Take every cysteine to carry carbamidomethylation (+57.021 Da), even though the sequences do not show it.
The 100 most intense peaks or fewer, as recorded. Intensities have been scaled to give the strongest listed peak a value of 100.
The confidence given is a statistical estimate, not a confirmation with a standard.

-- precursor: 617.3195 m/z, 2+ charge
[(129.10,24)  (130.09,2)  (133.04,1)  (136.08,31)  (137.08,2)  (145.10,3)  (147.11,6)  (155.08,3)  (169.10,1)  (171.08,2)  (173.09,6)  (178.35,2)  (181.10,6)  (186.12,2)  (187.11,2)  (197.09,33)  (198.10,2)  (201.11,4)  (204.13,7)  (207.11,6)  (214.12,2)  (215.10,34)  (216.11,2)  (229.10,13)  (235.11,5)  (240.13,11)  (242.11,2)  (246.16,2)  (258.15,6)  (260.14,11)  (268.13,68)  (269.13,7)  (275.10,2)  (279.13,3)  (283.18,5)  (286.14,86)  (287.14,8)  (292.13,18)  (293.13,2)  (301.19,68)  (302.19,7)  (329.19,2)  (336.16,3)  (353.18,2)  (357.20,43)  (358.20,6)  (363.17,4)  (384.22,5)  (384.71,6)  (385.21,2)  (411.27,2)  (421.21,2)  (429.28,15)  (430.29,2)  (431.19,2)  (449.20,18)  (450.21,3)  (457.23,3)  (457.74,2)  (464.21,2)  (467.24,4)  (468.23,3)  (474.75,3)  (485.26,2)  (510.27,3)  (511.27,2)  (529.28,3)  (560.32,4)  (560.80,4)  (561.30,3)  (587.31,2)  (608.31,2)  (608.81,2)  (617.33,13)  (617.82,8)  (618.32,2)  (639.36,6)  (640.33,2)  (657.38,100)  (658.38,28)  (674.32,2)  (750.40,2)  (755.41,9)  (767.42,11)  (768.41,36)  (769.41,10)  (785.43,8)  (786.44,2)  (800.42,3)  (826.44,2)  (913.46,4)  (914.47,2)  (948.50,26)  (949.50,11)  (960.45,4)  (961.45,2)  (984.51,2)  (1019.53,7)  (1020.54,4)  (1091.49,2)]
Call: (ac)-ATAYQPMKPGK (very strong, 99%)
Chemical formula: C55H88N14O16S | Mass error: +1.7 ppm | Matched intensity: 86% | Cleavages seen: 10 of 10 | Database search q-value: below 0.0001 | Stretches of unproven order: none
Explained peaks: 147.11: y1, 204.13: y2, 301.19: y3, 429.28: y4, 560.32: y5, 657.38: y6, 329.19: y6^2+, 785.43: y7, 948.50: y8, 474.75: y8^2+, 1019.53: y9, 510.27: y9^2+, 560.80: y10^2+, 215.10: b2, 286.14: b3, 449.20: b4, 674.32: b6, 129.10: y1-H2O, 130.09: y1-NH3, 186.12: y2-H2O, 283.18: y3-H2O, 411.27: y4-H2O, 768.41: y7-NH3, 384.71: y7-NH3^2+, 197.09: b2-H2O, 268.13: b3-H2O, 431.19: b4-H2O, 187.11: a2, 258.15: a3, 421.21: a4, 608.31: prec-H2O^2+, 145.10: int. TA-CO, 155.08: int. PG, 173.09: int. TA, 201.11: int. PM-CO, 207.11: int. AY-CO, 229.10: int. PM, 235.11: int. AY, 260.14: int. MK, 292.13: int. YQ, 336.16: int. TAY, 357.20: int. PMK, 363.17: int. AYQ, 464.21: int. TAYQ, 485.26: int. QPMK, 511.27: int. PMKPG, 136.08: imm(Y), 137.08: imm(Y) M+1, 198.10: b2-H2O M+1, 216.11: b2 M+1, 269.13: b3-H2O M+1, 287.14: b3 M+1, 293.13: int. YQ M+1, 302.19: y3 M+1, 358.20: int. PMK M+1, 430.29: y4 M+1, 450.21: b4 M+1, 561.30: y10^2+ M+1, 608.81: prec-H2O^2+ M+1, 658.38: y6 M+1, 769.41: y7-NH3 M+1, 786.44: y7 M+1, 949.50: y8 M+1, 1020.54: y9 M+1

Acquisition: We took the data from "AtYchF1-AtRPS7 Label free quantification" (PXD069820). The biological material was derived from Arabidopsis thaliana. The sample: material: whole seedlings; time: 11 days old. Digestion was done with trypsin. Note that the data were acquired on Orbitrap Fusion Lumos with HCD fragmentation.